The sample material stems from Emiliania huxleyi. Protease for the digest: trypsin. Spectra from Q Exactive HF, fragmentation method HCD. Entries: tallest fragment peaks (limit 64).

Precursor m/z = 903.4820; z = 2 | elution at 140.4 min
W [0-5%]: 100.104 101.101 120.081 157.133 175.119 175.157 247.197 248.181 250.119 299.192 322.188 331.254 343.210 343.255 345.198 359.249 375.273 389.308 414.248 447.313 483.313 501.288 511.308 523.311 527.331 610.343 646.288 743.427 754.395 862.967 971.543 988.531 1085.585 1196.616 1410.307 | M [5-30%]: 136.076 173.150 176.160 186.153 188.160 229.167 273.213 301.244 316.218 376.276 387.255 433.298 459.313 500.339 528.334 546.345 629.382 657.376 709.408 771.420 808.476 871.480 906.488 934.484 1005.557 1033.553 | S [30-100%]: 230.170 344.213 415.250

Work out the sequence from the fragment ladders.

A precursor at m/z 903.4820 with charge 2+ means a neutral mass of 1804.949 Da.

In the y series, reading runs from the C-terminus and begins at water plus a proton (19.018):
y1 376.276: +357.258 = K(+229.16)
y2 523.311: +147.035 = M(+15.99)
y3 610.343: +87.032 = S
Whole peptide (MH+) minus the last y ion: 1195.61 = a stretch that the mass alone does not identify

b ladder (N-terminus first), start = proton (1.007):
b1 344.213: +343.206 = N with the terminal +229.16
b2 415.250: +71.037 = A
b3 528.334: +113.084 = L/I
b4 657.376: +129.042 = E
b5 771.420: +114.044 = N
b6 934.484: +163.064 = Y
b7 1033.553: +99.069 = V
b8 1196.616: +163.063 = Y
Subtract the last b ion from the whole peptide (MH+, less water): 591.33 = a stretch that the mass alone does not identify

Answer: the peptide is [TMT6plex]-NALENYVYSM[Oxidation]K[TMT6plex], with calculated mass 1804.944 Da. These steps cannot tell L from I.

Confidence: very high, 99%
Peaks accounted for: immonium Y 136.076 | cleaved tag 230.170 | a1 316.218 | b1 344.213 | y1-17 359.249 | y1 376.276 | a2 387.255 | b2 415.250 | y2-64 459.313 | a3 500.339 | b3-17 511.308 | y2 523.311 | b3 528.334 | y3-64 546.345 | y3 610.343 | a4 629.382 | b4 657.376 | y4-64 709.408 | a5 743.427 | b5-17 754.395 | b5 771.420 | y5-64 808.476 | prec-64^2+ 871.480 | a6 906.488 | b6 934.484 | y6-64 971.543 | a7 1005.557 | b7 1033.553 | y7-64 1085.585 | b8 1196.616